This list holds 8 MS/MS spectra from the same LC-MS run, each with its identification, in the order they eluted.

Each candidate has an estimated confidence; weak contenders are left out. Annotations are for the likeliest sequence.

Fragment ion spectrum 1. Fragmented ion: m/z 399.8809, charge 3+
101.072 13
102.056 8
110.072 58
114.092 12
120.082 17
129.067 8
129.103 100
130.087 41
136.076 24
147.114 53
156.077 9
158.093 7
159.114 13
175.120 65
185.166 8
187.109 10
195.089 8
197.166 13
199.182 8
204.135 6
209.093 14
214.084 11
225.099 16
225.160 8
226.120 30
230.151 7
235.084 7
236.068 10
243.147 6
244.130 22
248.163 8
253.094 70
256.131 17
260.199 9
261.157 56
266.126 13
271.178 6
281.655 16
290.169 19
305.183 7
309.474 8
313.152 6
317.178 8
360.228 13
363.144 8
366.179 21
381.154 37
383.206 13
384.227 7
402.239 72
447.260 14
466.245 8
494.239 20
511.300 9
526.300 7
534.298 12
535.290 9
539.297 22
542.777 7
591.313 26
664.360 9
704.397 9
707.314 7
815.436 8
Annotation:
y1: 147.114
y2: 261.157
y3: 360.228
y4: 447.260
y6: 591.313
y7: 704.397
y10 2+: 542.777
b3: 366.179
b4: 494.239
y1-H2O: 129.103
y1-NH3: 130.087
y2-H2O: 243.147
y2-NH3: 244.130
y8-NH3: 815.436
a4: 466.245
int(DHQ): 381.154
Imm-Q: 101.072
Imm-H: 110.072
ID: IDHQLGSSVNK [secure, 99%]
Error: +4.9 ppm
Share of listed intensity explained: 43%
Cleavages seen: 8 of 10

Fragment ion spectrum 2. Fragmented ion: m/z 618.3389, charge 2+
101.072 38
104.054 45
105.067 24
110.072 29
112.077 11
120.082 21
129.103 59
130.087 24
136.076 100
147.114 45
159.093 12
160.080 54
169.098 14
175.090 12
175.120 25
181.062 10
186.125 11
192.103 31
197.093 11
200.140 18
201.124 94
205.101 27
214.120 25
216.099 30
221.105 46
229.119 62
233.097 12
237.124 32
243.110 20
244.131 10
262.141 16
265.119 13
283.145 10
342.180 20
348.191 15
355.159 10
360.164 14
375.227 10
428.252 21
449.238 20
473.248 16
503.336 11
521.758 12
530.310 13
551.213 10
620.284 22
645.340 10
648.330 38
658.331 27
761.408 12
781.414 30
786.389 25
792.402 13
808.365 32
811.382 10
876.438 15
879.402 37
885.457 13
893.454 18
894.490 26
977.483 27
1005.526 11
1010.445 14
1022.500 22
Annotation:
y1: 147.114
y2: 262.141
y3: 375.227
y6: 781.414
y7: 894.490
b2: 214.120
b3: 342.180
y1-H2O: 129.103
y1-NH3: 130.087
y2-H2O: 244.131
y8-NH3: 1005.526
b2-NH3: 197.093
a2: 186.125
Imm-Q: 101.072
Imm-Y: 136.076
ID: VNQLYDKLDK [secure, 99%]
Error: +6.1 ppm
Share of listed intensity explained: 28%
Cleavages seen: 6 of 9

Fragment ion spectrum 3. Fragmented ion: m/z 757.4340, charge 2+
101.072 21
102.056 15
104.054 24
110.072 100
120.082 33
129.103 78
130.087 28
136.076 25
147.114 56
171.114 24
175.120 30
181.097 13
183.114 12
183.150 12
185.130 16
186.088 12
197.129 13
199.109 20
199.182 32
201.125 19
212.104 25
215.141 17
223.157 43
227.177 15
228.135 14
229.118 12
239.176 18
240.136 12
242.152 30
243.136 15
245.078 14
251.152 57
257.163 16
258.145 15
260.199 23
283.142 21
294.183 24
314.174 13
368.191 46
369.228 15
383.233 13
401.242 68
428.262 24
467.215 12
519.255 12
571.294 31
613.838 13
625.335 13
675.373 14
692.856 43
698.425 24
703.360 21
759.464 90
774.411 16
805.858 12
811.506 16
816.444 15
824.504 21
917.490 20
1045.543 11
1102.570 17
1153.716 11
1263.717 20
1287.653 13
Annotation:
y1: 147.114
y2: 260.199
y7: 698.425
y8: 811.506
y12: 1263.717
b2: 251.152
b6: 703.360
b7: 816.444
b11 2+: 571.294
y1-H2O: 129.103
y1-NH3: 130.087
b13-H2O 2+: 675.373
a2: 223.157
Imm-H: 110.072
ID: HLTDHVLGPNGLLK [probable, 90%]
Error: +8.0 ppm
Share of listed intensity explained: 33%
Cleavages seen: 6 of 13

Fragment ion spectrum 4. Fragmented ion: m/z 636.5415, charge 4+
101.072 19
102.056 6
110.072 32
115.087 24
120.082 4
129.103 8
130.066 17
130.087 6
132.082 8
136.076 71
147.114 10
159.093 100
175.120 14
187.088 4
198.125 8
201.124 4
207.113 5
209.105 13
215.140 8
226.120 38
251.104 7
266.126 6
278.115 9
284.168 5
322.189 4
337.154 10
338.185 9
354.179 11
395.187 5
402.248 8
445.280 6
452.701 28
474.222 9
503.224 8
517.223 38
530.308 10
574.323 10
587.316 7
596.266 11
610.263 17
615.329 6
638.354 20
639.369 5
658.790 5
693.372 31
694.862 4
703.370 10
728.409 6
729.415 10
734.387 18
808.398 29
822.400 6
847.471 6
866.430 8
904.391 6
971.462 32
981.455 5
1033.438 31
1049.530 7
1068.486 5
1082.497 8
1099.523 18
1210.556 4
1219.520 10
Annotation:
y1: 175.120
y3: 402.248
y4: 530.308
y5: 693.372
y6: 808.398
y7: 971.462
y8: 1099.523
b2: 266.126
b4: 474.222
b7 2+: 395.187
b8: 904.391
b8 2+: 452.701
b9: 1033.438
b9 2+: 517.223
b10: 1219.520
b10 2+: 610.263
b11 2+: 658.790
y8-NH3: 1082.497
y9-NH3: 1210.556
int(PQ-CO): 198.125
int(LS): 201.124
int(AH): 209.105
int(PQ): 226.120
int(AHL): 322.189
int(HLS): 338.185
int(PQQ): 354.179
Imm-Q: 101.072
Imm-E: 102.056
Imm-H: 110.072
Imm-Y: 136.076
Imm-W: 159.093
ID: HQAHLSDDEWPQQYDYQNIR [secure, 99%]
Error: +4.2 ppm
Share of listed intensity explained: 69%
Cleavages seen: 14 of 19

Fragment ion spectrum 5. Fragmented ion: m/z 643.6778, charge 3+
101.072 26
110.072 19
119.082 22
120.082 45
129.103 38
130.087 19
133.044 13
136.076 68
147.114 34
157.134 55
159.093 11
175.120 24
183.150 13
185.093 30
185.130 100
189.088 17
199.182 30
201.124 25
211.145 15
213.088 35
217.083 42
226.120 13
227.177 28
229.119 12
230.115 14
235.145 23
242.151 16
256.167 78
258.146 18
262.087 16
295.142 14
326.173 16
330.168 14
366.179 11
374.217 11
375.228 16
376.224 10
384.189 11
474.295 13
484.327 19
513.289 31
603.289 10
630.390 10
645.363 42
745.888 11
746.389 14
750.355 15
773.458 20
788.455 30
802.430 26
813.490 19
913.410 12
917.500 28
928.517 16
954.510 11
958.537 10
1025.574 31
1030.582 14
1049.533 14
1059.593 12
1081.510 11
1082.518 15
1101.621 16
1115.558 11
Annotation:
y1: 147.114
y3: 376.224
y12 2+: 745.888
y13 2+: 802.430
b2: 213.088
b3: 326.173
y1-H2O: 129.103
y1-NH3: 130.087
y2-NH3: 258.146
a2: 185.093
Imm-Q: 101.072
Imm-F: 120.082
y12 2+ isotope: 746.389
ID: DPILQTRPEQFDITQK [probable, 90%]
Error: +5.8 ppm
Share of listed intensity explained: 22%
Cleavages seen: 5 of 15
Probably co-isolated: IAALESAGVVVEK (2+), giving b2 185.130, b3 256.167, y3 375.228, y4 474.295, y6 630.390, y8 788.455, y9 917.500, y10 1030.582, y11 1101.621

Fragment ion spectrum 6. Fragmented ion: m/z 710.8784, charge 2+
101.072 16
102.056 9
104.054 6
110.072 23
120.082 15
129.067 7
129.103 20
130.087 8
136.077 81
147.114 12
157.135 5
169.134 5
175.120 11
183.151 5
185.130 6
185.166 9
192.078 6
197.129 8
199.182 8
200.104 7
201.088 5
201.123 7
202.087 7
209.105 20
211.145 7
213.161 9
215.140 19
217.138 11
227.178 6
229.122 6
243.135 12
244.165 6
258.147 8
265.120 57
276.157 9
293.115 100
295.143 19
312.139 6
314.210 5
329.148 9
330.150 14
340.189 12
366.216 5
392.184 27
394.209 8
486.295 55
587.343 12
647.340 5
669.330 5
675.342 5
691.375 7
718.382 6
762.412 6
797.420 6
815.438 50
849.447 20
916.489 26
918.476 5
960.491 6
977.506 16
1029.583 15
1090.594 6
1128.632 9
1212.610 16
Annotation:
y1: 147.114
y2: 276.157
y4: 486.295
y5: 587.343
y6: 718.382
y7: 815.438
y8: 916.489
y10: 1128.632
b2: 293.115
b3: 392.184
y1-H2O: 129.103
y1-NH3: 130.087
y2-H2O: 258.147
y7-H2O: 797.420
a2: 265.120
int(PL-CO): 183.151
int(VL-CO): 185.166
int(LT-H2O): 197.129
int(EV-CO): 201.123
int(PL): 211.145
int(VL): 213.161
int(LT): 215.140
int(EV): 229.122
int(LE): 243.135
int(TPM-H2O): 312.139
int(VLT): 314.210
int(TPM): 330.150
int(PLE): 340.189
int(PMTPLE): 669.330
Imm-E: 102.056
Imm-M: 104.054
Imm-Y: 136.077
ID: YEVLTPMTPLEK [secure, 99%]
Error: +7.2 ppm
Share of listed intensity explained: 67%
Cleavages seen: 9 of 11

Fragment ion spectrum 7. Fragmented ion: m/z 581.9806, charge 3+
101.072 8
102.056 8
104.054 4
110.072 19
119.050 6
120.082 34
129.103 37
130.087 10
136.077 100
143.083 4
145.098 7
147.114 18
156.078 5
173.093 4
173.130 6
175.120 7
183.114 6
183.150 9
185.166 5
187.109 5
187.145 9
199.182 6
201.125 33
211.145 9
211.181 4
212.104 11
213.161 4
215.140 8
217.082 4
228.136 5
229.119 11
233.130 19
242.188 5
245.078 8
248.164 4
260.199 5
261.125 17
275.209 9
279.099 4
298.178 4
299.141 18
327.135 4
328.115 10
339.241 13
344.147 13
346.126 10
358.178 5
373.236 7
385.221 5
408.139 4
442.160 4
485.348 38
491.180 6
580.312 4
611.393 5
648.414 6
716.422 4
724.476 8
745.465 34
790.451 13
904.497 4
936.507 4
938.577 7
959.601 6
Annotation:
y1: 147.114
y2: 275.209
y4: 485.348
y5: 648.414
y6: 745.465
y6 2+: 373.236
y8: 959.601
b2: 327.135
b3: 442.160
y1-H2O: 129.103
y1-NH3: 130.087
a2: 299.141
int(DET-H2O): 328.115
int(PLK): 339.241
int(DET): 346.126
int(PYP): 358.178
int(YDE): 408.139
Imm-E: 102.056
Imm-Y: 136.077
ID: YYDETITIPYPLKK [secure, 99%]
Error: +3.9 ppm
Share of listed intensity explained: 48%
Cleavages seen: 8 of 13

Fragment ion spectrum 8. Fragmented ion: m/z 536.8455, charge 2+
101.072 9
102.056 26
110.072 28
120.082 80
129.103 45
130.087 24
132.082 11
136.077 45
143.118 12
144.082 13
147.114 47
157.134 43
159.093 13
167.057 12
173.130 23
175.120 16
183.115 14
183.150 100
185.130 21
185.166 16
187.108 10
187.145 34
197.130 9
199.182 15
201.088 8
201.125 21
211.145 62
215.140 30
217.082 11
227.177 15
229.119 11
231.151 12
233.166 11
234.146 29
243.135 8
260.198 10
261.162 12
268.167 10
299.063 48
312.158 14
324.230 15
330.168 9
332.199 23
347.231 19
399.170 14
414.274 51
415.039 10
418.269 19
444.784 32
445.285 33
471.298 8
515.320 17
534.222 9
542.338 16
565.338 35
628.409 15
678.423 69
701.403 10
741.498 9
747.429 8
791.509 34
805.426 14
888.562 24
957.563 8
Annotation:
y1: 147.114
y2: 234.146
y3: 347.231
y4: 418.269
y5: 565.338
y6: 678.423
y7: 791.509
y8: 888.562
y8 2+: 444.784
b2: 185.130
y1-H2O: 129.103
y1-NH3: 130.087
y9-H2O 2+: 471.298
a2: 157.134
int(PLL): 324.230
int(LFA): 332.199
int(LLFA): 445.285
int(PLLFA): 542.338
Imm-F: 120.082
ID: LAPLLFALSK [secure, 99%]
Error: +6.7 ppm
Share of listed intensity explained: 42%
Cleavages seen: 8 of 9

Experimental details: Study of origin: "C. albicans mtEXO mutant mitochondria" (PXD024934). This sample is of Candida albicans origin. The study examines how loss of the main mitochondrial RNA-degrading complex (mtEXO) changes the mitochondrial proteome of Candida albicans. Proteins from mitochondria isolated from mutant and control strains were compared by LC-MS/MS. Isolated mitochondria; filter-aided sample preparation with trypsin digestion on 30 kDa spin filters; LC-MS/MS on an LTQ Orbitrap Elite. Protease for the digest: trypsin. The measurements used LTQ Orbitrap Elite as the mass spectrometer and HCD for fragmentation.